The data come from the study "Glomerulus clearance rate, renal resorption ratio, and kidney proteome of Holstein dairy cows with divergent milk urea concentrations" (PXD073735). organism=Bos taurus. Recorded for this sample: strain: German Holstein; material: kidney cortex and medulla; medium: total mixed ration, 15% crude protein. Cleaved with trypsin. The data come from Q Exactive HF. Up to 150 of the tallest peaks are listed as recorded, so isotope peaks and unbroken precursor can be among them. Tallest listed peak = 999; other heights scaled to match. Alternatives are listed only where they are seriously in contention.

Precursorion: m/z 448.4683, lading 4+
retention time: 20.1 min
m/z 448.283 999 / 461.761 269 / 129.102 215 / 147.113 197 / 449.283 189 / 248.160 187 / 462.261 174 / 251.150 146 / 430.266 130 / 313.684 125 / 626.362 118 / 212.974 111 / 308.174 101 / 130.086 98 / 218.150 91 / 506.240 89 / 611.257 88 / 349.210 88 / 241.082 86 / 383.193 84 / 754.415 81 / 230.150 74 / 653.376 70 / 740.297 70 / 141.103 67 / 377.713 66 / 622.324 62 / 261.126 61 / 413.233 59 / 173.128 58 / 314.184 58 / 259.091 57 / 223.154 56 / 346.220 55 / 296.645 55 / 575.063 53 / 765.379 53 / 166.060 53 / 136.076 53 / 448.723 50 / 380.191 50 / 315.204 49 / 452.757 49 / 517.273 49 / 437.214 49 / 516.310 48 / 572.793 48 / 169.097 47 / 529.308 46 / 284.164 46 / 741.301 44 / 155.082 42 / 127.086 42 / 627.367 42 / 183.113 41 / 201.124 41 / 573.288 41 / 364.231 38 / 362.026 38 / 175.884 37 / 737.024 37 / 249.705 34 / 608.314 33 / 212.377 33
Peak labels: 147.113: y1+, 218.150: y2+, 516.310: y5+, 653.376: y6+, 754.415: y7+, 377.713: y7++, 413.233: y8++, 461.761: y9++, 308.174: y9+++, 251.150: b2+, 380.191: b3+, 437.214: b4+, 611.257: b5+, 740.297: b6+, 129.102: y1-H2O+, 130.086: y1-NH3+, 201.124: y2-NH3+, 452.757: y9-H2O++, 517.273: y10-H2O++, 223.154: a2+, 462.261: y9++ M+1, 741.301: b6+ M+1
Best match: IHEGC[+71.0371]EEPATHNALAK
Reliability: 99%
Close rivals: none found
Modified residues: propionamide on C5
Precursor error: +1.3 ppm
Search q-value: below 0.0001
Source protein: Clathrin heavy chain 1 (CLTC, P49951)
Protein's organism: Bos taurus
Residues whose order the peaks leave open: I1-H2, N12-L14